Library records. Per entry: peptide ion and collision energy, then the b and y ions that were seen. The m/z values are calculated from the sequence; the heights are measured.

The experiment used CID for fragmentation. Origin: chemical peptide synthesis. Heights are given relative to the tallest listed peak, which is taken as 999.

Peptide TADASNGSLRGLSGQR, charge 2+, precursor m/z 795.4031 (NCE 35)
(288.119 9) (b3)
(303.178 4) (y2)
(359.156 7) (b4)
(360.199 19) (y3)
(443.764 4) (y8++)
(446.188 5) (b5)
(447.231 29) (y4)
(487.239 9) (b10++)
(487.281 9) (y9++)
(560.231 19) (b6)
(560.315 19) (y5)
(572.291 16) (b12++)
(572.813 16) (y11++)
(616.329 45) (y12++)
(617.253 98) (b7)
(617.337 98) (y6)
(651.847 999) (y13++)
(704.285 11) (b8)
(708.347 12) (b15++)
(709.361 81) (y14++)
(773.438 203) (y7)
(817.369 4) (b9)
(886.522 14) (y8)
(973.470 44) (b10)
(973.554 44) (y9)
(1030.491 7) (b11)
(1030.575 7) (y10)
(1143.575 25) (b12)
(1144.618 13) (y11)
(1230.607 15) (b13)
(1231.650 14) (y12)
(1287.629 15) (b14)
(1302.687 1) (y13)
(1415.687 30) (b15)
(1417.714 1) (y14)

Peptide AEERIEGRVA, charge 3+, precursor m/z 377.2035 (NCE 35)
(173.116 91) (y3++)
(189.123 1) (y2)
(201.087 100) (b2)
(243.619 6) (b4++)
(266.148 3) (y5++)
(300.161 14) (b5++)
(322.690 2) (y6++)
(330.130 2) (b3)
(345.224 2) (y3)
(364.682 17) (b6++)
(393.193 1) (b7++)
(400.741 40) (y7++)
(402.246 43) (y4)
(465.262 999) (y8++)
(471.244 1) (b8++)
(486.231 7) (b4)
(520.778 52) (b9++)
(529.783 193) (y9++)
(531.289 26) (y5)
(599.315 15) (b5)
(644.373 4) (y6)
(728.357 1) (b6)
(800.474 1) (y7)

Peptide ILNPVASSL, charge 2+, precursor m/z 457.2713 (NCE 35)
(132.102 71) (y1)
(219.134 209) (y2)
(227.175 96) (b2)
(306.166 584) (y3)
(341.218 420) (b3)
(377.203 769) (y4)
(438.271 75) (b4)
(476.271 58) (y5)
(537.340 743) (b5)
(573.324 552) (y6)
(608.377 999) (b6)
(687.367 169) (y7)
(695.409 286) (b7)
(782.441 776) (b8)
(800.451 63) (y8)

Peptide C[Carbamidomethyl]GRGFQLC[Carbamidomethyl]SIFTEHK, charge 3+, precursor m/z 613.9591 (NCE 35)
(207.111 7) (y3++)
(216.095 36) (b4++)
(218.059 49) (b2)
(284.172 118) (y2)
(289.629 38) (b5++)
(331.169 184) (y5++)
(353.658 196) (b6++)
(374.160 105) (b3)
(387.711 195) (y6++)
(410.200 411) (b7++)
(413.214 62) (y3)
(431.182 243) (b4)
(431.227 243) (y7++)
(490.215 318) (b8++)
(511.242 301) (y8++)
(514.262 405) (y4)
(533.732 323) (b9++)
(567.784 248) (y9++)
(578.250 380) (b5)
(590.273 174) (b10++)
(631.814 59) (y10++)
(661.330 999) (y5)
(663.808 112) (b11++)
(705.348 64) (y11++)
(706.309 436) (b6)
(714.332 84) (b12++)
(733.858 60) (y12++)
(774.414 322) (y6)
(778.853 105) (b13++)
(819.393 455) (b7)
(861.446 752) (y7)
(979.424 114) (b8)
(1021.477 306) (y8)
(1066.456 70) (b9)
(1134.561 43) (y9)
(1262.620 10) (y10)

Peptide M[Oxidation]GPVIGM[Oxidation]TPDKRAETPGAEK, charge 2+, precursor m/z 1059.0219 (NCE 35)
(401.185 19) (b4)
(404.214 3) (y4)
(501.267 278) (y5)
(514.269 49) (b5)
(543.799 27) (y10++)
(571.291 23) (b6)
(580.278 4) (b11++)
(602.314 143) (y6)
(700.362 31) (y13++)
(718.326 31) (b7)
(731.357 63) (y7)
(758.368 20) (b14++)
(773.880 25) (y14++)
(802.391 171) (y15++)
(802.394 171) (y8)
(808.892 32) (b15++)
(819.374 96) (b8)
(857.419 79) (b16++)
(908.467 34) (y17++)
(916.427 14) (b9)
(956.993 153) (y18++)
(958.495 189) (y9)
(985.504 95) (y19++)
(985.969 417) (b19++)
(1031.454 375) (b10)
(1086.590 999) (y10)
(1159.549 32) (b11)
(1201.617 20) (y11)
(1298.670 163) (y12)
(1315.650 21) (b12)
(1386.687 46) (b13)
(1399.718 61) (y13)
(1515.729 80) (b14)
(1603.774 108) (y15)
(1616.777 101) (b15)
(1716.859 11) (y16)